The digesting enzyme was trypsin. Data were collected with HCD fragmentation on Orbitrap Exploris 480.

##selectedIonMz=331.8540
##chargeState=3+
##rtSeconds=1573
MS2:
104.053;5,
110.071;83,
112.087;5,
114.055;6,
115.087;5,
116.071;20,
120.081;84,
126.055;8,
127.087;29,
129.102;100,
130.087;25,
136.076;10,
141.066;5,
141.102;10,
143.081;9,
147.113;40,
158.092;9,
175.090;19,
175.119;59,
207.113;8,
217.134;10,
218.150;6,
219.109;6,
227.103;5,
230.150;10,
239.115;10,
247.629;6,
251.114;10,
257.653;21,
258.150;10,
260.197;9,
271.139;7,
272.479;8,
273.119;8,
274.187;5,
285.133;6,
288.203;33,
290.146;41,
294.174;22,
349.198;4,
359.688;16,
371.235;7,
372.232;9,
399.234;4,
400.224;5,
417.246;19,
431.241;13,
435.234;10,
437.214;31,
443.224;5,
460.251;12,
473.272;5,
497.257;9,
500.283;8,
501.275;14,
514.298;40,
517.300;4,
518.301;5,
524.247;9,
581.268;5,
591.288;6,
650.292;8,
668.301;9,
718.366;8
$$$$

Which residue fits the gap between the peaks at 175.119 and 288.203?
The gap comes to 113.084. The residue that fits is leucine or isoleucine (L/I), residue mass 113.084.

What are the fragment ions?
imm. H	110.071
y1	175.119
y4	514.298
y2	288.203
y7+++	294.174
y4++	257.653
y3	417.246
b2	251.114
y1-NH3	158.092
b1	114.055
imm. R-NH3	112.087
y3-H2O	399.234

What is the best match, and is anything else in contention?
(ac)-AHTKPEIR (0.99)